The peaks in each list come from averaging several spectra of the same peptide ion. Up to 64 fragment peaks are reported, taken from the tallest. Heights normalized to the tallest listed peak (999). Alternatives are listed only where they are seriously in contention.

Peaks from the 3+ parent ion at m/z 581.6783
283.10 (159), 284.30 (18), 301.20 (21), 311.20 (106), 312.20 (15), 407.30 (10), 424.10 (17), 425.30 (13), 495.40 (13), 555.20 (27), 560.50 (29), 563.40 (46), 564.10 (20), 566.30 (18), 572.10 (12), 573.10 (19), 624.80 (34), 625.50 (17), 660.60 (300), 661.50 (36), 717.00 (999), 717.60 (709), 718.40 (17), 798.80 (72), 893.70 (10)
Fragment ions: {"y8": 893.70, "y10++": 560.50, "y12++": 660.60, "y13++": 717.00, "y14++": 798.80, "b2": 311.20, "b4": 495.40}
Top candidate: FYIAELLLALQALHK, 99%
PTMs: none | Molecular formula: C85H135N19O20 | Backbone bonds with an ion: 6 of 14 | Source protein: Serine/threonine-protein kinase sck2 (sck2, Q10364)

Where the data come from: Species sampled: Schizosaccharomyces pombe. Peptides were fragmented with CID. Expect fragment mass errors of up to 0.5 m/z.